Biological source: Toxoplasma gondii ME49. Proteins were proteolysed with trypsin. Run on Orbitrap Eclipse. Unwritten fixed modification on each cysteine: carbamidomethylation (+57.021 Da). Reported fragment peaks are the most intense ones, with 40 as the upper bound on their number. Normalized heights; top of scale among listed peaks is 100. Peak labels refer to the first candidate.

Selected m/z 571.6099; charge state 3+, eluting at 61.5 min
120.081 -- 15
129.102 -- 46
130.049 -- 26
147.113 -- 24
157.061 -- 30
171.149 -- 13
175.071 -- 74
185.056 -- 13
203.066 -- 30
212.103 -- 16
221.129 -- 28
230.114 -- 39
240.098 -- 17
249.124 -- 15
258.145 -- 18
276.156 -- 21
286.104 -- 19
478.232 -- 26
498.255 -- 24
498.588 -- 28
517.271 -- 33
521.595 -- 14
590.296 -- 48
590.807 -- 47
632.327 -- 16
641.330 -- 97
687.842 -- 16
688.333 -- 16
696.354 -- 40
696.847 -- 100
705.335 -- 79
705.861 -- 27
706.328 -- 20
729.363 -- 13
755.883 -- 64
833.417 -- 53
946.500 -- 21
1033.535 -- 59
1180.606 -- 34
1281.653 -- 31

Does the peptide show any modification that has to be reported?
Nope.

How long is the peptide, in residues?
It contains 14 residues.

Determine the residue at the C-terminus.
Lysine, written K.

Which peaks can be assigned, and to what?
120.081: imm(F), 129.102: y1-H2O, 147.113: y1, 175.071: a2, 185.056: b2-H2O, 203.066: b2, 212.103: int. TQ-H2O, 221.129: int. TF-CO, 230.114: int. TQ, 249.124: int. TF, 258.145: y2-H2O, 276.156: y2, 286.104: b3-H2O, 478.232: int. TQTF, 517.271: y8++, 590.296: y4, 590.807: y9++, 632.327: y10-H2O++, 641.330: y10++, 696.354: y11-H2O++, 696.847: y11-NH3++, 755.883: y12++, 833.417: y6, 946.500: y7, 1033.535: y8, 1180.606: y9, 1281.653: y10

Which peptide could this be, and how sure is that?
DSTQTFSLKDWQEK - confident, 99%

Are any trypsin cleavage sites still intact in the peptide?
Count: 1. Location: after K9.

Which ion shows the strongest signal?
m/z 696.847 = y11-NH3++; the last 11 residues (QTFSLKDWQEK), charge 2+ after loss of ammonia.

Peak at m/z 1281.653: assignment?
mz=1281.653; ion=y10; description=the last 10 residues (TFSLKDWQEK), charge 1+